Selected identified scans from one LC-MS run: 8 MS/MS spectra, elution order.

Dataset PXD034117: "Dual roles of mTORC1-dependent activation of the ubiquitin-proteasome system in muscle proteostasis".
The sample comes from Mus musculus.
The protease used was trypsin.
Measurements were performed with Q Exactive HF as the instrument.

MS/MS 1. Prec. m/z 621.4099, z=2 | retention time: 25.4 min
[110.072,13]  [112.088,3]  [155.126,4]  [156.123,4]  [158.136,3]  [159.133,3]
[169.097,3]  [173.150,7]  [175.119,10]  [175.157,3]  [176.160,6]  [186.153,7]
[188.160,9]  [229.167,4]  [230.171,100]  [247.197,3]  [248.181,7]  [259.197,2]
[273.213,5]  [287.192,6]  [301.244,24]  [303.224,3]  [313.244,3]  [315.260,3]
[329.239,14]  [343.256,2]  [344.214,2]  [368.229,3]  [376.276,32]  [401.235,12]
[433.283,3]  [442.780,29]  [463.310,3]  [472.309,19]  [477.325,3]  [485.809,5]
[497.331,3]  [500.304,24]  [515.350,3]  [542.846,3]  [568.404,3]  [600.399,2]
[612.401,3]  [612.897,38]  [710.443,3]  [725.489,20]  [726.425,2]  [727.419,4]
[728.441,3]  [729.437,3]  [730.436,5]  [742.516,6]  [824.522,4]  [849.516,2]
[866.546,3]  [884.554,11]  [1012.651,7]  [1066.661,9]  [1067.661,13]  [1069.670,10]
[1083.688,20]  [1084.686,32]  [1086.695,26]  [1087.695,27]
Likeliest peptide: [TMT6plex]-GGGVPLRK[TMT6plex]
Confidence: confident
Explained peaks: 230.171 -> intact tag, 612.897 -> precursor-NH3++, 376.276 -> y1, 500.304 -> b4, 725.489 -> y4-NH3, 472.309 -> a4, 401.235 -> b3, 742.516 -> y4, 287.192 -> b1, 866.546 -> b7, 612.401 -> precursor-H2O++, 710.443 -> b6, 112.088 -> imm. R-NH3, 515.350 -> y2-NH3, 849.516 -> b7-NH3, 259.197 -> a1, 344.214 -> b2

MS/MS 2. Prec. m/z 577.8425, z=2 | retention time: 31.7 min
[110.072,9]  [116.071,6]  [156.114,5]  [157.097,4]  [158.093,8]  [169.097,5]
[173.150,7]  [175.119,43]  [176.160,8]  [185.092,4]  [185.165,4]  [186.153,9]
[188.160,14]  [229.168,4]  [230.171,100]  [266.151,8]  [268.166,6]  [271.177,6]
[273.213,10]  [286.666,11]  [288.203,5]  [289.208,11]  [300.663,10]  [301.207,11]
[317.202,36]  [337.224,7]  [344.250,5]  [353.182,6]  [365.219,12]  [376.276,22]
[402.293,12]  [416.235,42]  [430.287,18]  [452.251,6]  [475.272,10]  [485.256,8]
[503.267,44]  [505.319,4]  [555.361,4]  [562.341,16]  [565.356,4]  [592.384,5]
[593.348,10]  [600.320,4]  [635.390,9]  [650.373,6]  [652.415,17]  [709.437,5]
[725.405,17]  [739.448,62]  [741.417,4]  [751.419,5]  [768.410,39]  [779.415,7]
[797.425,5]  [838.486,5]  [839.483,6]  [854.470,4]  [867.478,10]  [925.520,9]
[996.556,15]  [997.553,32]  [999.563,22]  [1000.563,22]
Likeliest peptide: [TMT6plex]-ADSPPAVIR
Confidence: confident
Explained peaks: 230.171 -> intact tag, 739.448 -> y7, 503.267 -> b3, 175.119 -> y1, 416.235 -> b2, 768.410 -> b6, 652.415 -> y6, 365.219 -> PPAV internal, 301.207 -> b1, 867.478 -> b7, 273.213 -> a1, 475.272 -> a3, 635.390 -> y6-NH3, 266.151 -> PPA internal, 158.093 -> y1-NH3, 485.256 -> b3-H2O, 271.177 -> y2-NH3, 268.166 -> PAV internal, 353.182 -> SPPA internal, 839.483 -> a7, 288.203 -> y2, 555.361 -> y5, 854.470 -> y8, 600.320 -> b4

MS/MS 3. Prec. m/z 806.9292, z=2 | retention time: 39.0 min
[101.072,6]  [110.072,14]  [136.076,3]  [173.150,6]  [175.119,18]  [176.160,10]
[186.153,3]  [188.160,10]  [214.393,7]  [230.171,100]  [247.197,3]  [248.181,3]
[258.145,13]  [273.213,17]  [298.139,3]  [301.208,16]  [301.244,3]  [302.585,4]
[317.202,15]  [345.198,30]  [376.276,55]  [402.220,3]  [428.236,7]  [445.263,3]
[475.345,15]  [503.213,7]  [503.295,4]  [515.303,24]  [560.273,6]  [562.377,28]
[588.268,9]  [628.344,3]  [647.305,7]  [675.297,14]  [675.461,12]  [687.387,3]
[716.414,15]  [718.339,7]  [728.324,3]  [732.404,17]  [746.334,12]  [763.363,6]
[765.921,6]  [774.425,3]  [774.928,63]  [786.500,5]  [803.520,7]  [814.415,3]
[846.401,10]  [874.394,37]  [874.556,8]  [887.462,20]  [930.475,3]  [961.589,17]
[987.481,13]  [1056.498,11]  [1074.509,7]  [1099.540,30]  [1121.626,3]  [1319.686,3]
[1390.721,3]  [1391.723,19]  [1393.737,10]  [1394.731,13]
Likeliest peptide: [TMT6plex]-DM[Oxidation]C[Carbamidomethyl]SAQLSVK[TMT6plex]
Confidence: confident
Explained peaks: 230.171 -> intact tag, 774.928 -> precursor-CH4SO++, 376.276 -> y1, 874.394 -> b6-CH4SO, 345.198 -> b1, 562.377 -> y3, 961.589 -> y7, 475.345 -> y2, 317.202 -> a1, 675.297 -> b4-CH4SO, 987.481 -> b7-CH4SO, 746.334 -> b5-CH4SO, 675.461 -> y4, 588.268 -> b3-CH4SO, 874.556 -> y6, 1074.509 -> b8-CH4SO, 803.520 -> y5, 428.236 -> b2-CH4SO, 101.072 -> imm. Q, 786.500 -> y5-NH3, 1121.626 -> y8

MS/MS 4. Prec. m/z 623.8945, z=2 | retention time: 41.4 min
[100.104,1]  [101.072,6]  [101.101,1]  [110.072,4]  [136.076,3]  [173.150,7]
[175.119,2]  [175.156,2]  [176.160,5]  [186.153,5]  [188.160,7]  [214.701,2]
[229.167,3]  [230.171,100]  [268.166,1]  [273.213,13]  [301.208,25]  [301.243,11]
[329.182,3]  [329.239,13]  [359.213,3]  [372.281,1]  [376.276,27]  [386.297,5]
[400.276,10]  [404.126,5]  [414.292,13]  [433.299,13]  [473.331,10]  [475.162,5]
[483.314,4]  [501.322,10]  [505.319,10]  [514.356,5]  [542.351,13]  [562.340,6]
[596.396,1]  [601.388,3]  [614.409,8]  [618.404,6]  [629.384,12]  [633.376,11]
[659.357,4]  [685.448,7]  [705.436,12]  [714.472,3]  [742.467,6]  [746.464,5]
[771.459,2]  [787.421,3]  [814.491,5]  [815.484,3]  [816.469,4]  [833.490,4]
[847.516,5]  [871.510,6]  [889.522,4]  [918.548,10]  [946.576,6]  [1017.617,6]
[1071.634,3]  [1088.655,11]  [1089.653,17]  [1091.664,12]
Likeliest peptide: [TMT6plex]-VATLAEGK[TMT6plex]
Confidence: confident
Explained peaks: 230.171 -> intact tag, 376.276 -> y1, 329.239 -> b1, 433.299 -> y2, 633.376 -> y4, 301.243 -> a1, 501.322 -> b3, 400.276 -> b2, 473.331 -> a3, 918.548 -> y7, 614.409 -> b4, 685.448 -> b5, 871.510 -> b7, 562.340 -> y3, 814.491 -> b6, 746.464 -> y5, 847.516 -> y6, 483.314 -> b3-H2O, 372.281 -> a2, 596.396 -> b4-H2O

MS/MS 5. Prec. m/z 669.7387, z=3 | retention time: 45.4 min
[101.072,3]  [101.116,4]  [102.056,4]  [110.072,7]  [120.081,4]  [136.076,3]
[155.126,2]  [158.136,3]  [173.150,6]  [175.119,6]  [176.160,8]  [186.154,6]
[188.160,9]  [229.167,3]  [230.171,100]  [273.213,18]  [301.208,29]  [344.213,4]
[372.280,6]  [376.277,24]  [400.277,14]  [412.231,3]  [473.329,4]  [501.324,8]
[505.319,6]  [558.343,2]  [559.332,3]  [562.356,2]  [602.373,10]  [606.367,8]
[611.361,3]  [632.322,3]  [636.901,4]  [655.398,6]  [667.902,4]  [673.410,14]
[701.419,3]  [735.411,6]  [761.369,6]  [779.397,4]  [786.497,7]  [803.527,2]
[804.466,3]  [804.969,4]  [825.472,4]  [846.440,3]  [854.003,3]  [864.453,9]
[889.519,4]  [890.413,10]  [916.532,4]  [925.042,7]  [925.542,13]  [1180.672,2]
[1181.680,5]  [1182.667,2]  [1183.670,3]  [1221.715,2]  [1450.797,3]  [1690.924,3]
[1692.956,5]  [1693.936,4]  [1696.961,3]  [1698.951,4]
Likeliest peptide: [TMT6plex]-AVTTALK[TMT6plex]EETEK[TMT6plex]
Confidence: confident
Explained peaks: 230.171 -> intact tag, 301.208 -> b1, 376.277 -> y1, 273.213 -> a1, 673.410 -> b5, 400.277 -> b2, 602.373 -> b4, 864.453 -> y5, 501.324 -> b3, 606.367 -> y3, 786.497 -> b6, 735.411 -> y4, 372.280 -> a2, 505.319 -> y2, 655.398 -> b5-H2O, 473.329 -> a3, 636.901 -> b8++, 102.056 -> imm. E, 667.902 -> y7++, 804.969 -> y10++ iso1, 701.419 -> b9++, 804.466 -> y10++, 846.440 -> y5-H2O, 611.361 -> y6++, 854.003 -> y11++, 1221.715 -> y6

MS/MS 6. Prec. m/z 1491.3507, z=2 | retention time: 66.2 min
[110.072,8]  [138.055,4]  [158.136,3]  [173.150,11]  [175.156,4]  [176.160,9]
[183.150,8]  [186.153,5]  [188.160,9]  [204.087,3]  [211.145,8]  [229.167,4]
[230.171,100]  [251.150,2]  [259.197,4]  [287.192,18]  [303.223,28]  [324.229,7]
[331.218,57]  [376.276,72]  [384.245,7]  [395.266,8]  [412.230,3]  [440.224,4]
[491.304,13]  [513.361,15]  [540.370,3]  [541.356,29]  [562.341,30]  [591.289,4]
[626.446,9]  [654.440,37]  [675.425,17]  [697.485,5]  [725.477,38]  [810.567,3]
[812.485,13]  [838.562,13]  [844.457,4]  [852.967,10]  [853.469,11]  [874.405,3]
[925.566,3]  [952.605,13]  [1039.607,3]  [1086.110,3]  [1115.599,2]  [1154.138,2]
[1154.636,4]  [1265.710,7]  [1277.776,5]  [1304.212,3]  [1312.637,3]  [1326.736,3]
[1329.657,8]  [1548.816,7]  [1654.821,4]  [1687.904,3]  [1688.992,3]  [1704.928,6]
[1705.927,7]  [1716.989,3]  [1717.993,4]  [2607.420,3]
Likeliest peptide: [TMT6plex]-TPILAINPIDRPGEPENLHIADK[TMT6plex]
Confidence: confident
Explained peaks: 230.171 -> intact tag, 376.276 -> y1, 331.218 -> b1, 725.477 -> b5, 654.440 -> b4, 562.341 -> y3, 541.356 -> b3, 303.223 -> a1, 675.425 -> y4, 513.361 -> a3, 838.562 -> b6, 952.605 -> b7, 491.304 -> y2, 812.485 -> y5, 853.469 -> y13++ iso1, 852.967 -> y13++, 626.446 -> a4, 110.072 -> imm. H, 395.266 -> PILA internal, 183.150 -> PI-CO internal, 211.145 -> PI internal, 1705.927 -> y13 iso1, 324.229 -> PIL internal, 1265.710 -> y9, 1548.816 -> y12, 1704.928 -> y13, 1277.776 -> b10, 697.485 -> a5, 1154.636 -> b19++ iso1, 440.224 -> RPGE internal, 591.289 -> PENLH internal, 844.457 -> y13-NH3++, 1717.993 -> b14 iso1, 1687.904 -> y13-NH3, 1039.607 -> y7, 925.566 -> y6, 1716.989 -> b14, 1688.992 -> a14, 810.567 -> a6, 251.150 -> LH internal, 1154.138 -> b19++

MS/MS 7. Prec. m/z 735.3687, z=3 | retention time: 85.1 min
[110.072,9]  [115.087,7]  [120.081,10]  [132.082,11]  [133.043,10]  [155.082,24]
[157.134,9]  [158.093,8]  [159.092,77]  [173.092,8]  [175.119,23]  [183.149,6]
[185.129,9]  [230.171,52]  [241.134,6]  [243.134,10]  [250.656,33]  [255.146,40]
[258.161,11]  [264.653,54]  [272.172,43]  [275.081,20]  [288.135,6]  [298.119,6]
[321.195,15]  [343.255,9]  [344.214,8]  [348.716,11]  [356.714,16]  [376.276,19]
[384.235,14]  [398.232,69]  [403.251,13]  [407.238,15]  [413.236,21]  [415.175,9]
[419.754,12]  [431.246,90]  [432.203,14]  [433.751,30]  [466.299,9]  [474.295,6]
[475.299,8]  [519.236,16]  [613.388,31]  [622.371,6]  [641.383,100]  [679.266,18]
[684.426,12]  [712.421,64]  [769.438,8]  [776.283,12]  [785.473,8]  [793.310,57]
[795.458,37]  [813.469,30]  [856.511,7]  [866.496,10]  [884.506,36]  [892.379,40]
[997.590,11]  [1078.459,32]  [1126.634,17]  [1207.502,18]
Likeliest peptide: [TMT6plex]-GGSPLATALEWVNC[Carbamidomethyl]SC[Carbamidomethyl]PR
Confidence: confident
Explained peaks: 641.383 -> b5, 431.246 -> b3, 159.092 -> imm. W, 712.421 -> b6, 793.310 -> y6, 230.171 -> intact tag, 272.172 -> y2, 255.146 -> y2-NH3, 892.379 -> y7, 795.458 -> b7-H2O, 884.506 -> b8, 1078.459 -> y8, 613.388 -> a5, 813.469 -> b7, 155.082 -> AT-H2O internal, 175.119 -> y1, 413.236 -> b3-H2O, 275.081 -> NC[Carbamidomethyl] internal, 679.266 -> y5, 1207.502 -> y9, 1126.634 -> b10, 519.236 -> y4, 432.203 -> y3, 403.251 -> a3, 684.426 -> a6, 776.283 -> y6-NH3, 997.590 -> b9, 133.043 -> imm. C(cam), 243.134 -> LE internal, 866.496 -> b8-H2O, 185.129 -> LA internal, 157.134 -> LA-CO internal, 415.175 -> y3-NH3, 173.092 -> AT internal, 158.093 -> y1-NH3, 785.473 -> a7, 344.214 -> b2, 856.511 -> a8

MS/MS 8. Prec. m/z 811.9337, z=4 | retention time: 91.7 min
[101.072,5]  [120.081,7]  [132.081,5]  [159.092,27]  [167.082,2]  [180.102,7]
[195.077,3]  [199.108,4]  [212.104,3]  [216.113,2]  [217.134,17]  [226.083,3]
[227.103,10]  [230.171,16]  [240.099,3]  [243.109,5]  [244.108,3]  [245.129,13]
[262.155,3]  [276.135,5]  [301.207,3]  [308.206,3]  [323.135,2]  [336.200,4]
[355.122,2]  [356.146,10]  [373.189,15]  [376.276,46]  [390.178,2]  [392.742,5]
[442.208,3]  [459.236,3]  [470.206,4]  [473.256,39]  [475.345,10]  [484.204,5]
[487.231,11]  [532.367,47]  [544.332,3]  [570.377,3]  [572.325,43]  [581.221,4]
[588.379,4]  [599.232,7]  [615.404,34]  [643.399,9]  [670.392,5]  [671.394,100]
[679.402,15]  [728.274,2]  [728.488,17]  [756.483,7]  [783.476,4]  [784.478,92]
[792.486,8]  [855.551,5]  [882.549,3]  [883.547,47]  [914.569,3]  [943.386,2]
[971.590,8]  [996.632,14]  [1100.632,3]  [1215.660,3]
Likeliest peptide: [TMT6plex]-AGDVVLVIPFQNPEEQDEGWLM[Oxidation]GVK[TMT6plex]
Confidence: confident
Explained peaks: 671.394 -> b5, 784.478 -> b6, 532.367 -> y3, 883.547 -> b7, 376.276 -> y1, 572.325 -> b4, 473.256 -> b3, 615.404 -> y4-CH4SO, 159.092 -> imm. W, 728.488 -> y5-CH4SO, 217.134 -> PF-CO internal, 230.171 -> intact tag, 373.189 -> PFQ internal, 679.402 -> y4, 996.632 -> b8, 245.129 -> PF internal, 487.231 -> PFQN internal, 475.345 -> y2, 227.103 -> PE internal, 356.146 -> PEE internal, 643.399 -> a5, 792.486 -> y5, 971.590 -> y7-CH4SO, 756.483 -> a6, 599.232 -> PEEQD internal, 120.081 -> imm. F, 484.204 -> PEEQ internal, 101.072 -> imm. Q, 243.109 -> QN internal, 276.135 -> FQ internal, 855.551 -> a7, 199.108 -> PE-CO internal, 212.104 -> NP internal, 1100.632 -> y8-CH4SO, 544.332 -> a4, 244.108 -> GW internal, 1215.660 -> y9-CH4SO, 914.569 -> y6-CH4SO, 301.207 -> b1, 390.178 -> FQN internal, 216.113 -> GW-CO internal, 728.274 -> PEEQDE internal